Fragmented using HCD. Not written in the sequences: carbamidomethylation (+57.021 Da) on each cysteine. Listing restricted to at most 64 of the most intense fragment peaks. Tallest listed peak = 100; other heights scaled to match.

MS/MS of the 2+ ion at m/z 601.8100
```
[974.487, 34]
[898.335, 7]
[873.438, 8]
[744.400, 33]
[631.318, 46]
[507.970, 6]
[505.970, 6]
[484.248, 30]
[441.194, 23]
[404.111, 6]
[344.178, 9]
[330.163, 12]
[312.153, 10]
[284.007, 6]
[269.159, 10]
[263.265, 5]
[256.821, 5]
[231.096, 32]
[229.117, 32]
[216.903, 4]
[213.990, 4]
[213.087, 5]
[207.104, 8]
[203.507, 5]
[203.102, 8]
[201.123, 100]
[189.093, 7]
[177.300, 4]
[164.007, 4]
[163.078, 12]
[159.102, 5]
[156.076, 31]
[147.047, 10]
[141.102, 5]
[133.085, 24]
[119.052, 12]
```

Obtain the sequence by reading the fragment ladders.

For precursor m/z 601.8100 and charge 2+: neutral mass 1201.605 Da.

Beginning at water plus a proton (19.018), read the y ions from the C-terminus:
y1 156.076: +137.058 = H
y2 269.159: +113.083 = L/I
y4 484.248: +215.089 = possibly N + T, or Q + S
y5 631.318: +147.070 = F
y6 744.400: +113.082 = L/I
y7 873.438: +129.038 = E
y8 974.487: +101.049 = T
Difference between MH+ and the last y ion: 228.13 = possibly D + L/I, or E + V

b ladder from the N-terminus, baseline proton = 1.007:
b2 229.117: +228.110 = possibly D + L/I, or E + V, or M + P
b3 330.163: +101.046 = T

That gives [228.110]TELF[215.089]LH; these steps do not settle the rest. L = Leu or Ile.

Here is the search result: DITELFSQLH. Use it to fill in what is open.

228.110 Da is DI, whose residues add up to 228.111.
215.089 Da is SQ, whose residues add up to 215.091.
Whole peptide: calculated 1201.598 Da, measured 1201.605.

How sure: probable
Matched peaks: 156.076 is y1, 201.123 is a2, 203.102 is int(TE-28), 213.087 is int(TE-18), 229.117 is b2, 231.096 is int(TE), 269.159 is y2, 312.153 is b3-18, 330.163 is b3, 344.178 is int(ITE), 441.194 is b4-18, 484.248 is y4, 631.318 is y5, 744.400 is y6, 873.438 is y7, 974.487 is y8